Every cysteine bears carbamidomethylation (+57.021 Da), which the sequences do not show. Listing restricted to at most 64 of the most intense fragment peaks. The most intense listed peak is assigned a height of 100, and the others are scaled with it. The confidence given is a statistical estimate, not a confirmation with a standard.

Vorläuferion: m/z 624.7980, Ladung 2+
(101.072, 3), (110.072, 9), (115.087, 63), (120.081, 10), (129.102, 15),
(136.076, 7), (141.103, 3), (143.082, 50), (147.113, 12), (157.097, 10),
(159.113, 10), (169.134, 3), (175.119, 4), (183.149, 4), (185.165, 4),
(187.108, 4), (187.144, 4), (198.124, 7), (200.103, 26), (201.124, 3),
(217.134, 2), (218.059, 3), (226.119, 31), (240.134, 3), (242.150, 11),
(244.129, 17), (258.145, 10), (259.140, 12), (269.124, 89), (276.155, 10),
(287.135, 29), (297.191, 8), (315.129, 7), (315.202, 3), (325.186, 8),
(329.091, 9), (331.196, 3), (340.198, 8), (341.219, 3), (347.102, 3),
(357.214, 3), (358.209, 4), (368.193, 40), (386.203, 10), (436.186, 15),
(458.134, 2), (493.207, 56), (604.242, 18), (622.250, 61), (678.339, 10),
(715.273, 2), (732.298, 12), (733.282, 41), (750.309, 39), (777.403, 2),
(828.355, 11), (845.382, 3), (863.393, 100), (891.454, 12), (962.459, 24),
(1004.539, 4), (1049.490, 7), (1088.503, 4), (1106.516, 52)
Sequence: [+43.0058]-VGSVLQEGCEK 0.85
Mods: carbamylation on the N-terminus
Chemical formula: C50H85N15O20S
Calculated monoisotopic mass: 1247.5816 Da
Mass error: -0.1 ppm
Intensity explained: 86%
Bond coverage: 10 of 10
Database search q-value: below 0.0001
Protein match: Succinate dehydrogenase [ubiquinone] flavoprotein subunit, mitochondrial (Sdha, Q8K2B3)
Protein positions: 528-538
Taxon: Mus musculus
Neutral mass: 1247.581 Da
Order not fixed by the main ion series: none
Peaks accounted for:
(101.072, 3) (Q immonium), (110.072, 9) (unknown), (115.087, 63) (a1), (120.081, 10) (unknown), (129.102, 15) (y1-H2O),
(136.076, 7) (unknown), (141.103, 3) (unknown), (143.082, 50) (b1), (147.113, 12) (y1), (157.097, 10) (unknown),
(159.113, 10) (int. SV-CO), (169.134, 3) (unknown), (175.119, 4) (unknown), (183.149, 4) (unknown), (185.165, 4) (unknown),
(187.108, 4) (int. SV), (187.144, 4) (unknown), (198.124, 7) (unknown), (200.103, 26) (b2), (201.124, 3) (unknown),
(217.134, 2) (unknown), (218.059, 3) (int. GC), (226.119, 31) (int. GSV-H2O), (240.134, 3) (unknown), (242.150, 11) (int. LQ),
(244.129, 17) (int. GSV), (258.145, 10) (y2-H2O), (259.140, 12) (a3), (269.124, 89) (b3-H2O), (276.155, 10) (y2),
(287.135, 29) (b3), (297.191, 8) (unknown), (315.129, 7) (int. QEG), (315.202, 3) (unknown), (325.186, 8) (unknown),
(329.091, 9) (int. EGC-H2O), (331.196, 3) (unknown), (340.198, 8) (unknown), (341.219, 3) (int. VLQ), (347.102, 3) (int. EGC),
(357.214, 3) (int. GSVL), (358.209, 4) (a4), (368.193, 40) (b4-H2O), (386.203, 10) (b4), (436.186, 15) (y3),
(458.134, 2) (unknown), (493.207, 56) (y4), (604.242, 18) (y5-H2O), (622.250, 61) (y5), (678.339, 10) (unknown),
(715.273, 2) (unknown), (732.298, 12) (y6-H2O), (733.282, 41) (y6-NH3), (750.309, 39) (y6), (777.403, 2) (unknown),
(828.355, 11) (unknown), (845.382, 3) (y7-H2O), (863.393, 100) (y7), (891.454, 12) (unknown), (962.459, 24) (y8),
(1004.539, 4) (unknown), (1049.490, 7) (y9), (1088.503, 4) (y10-H2O), (1106.516, 52) (y10)

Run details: Sample species: Mus musculus. Sample conditions: strain: NIH3T3; material: cell lysate; extract: biotinylated 20(S)-hydroxycholesterol probe pulldown. The digesting enzyme was trypsin. Peptides were fragmented with HCD.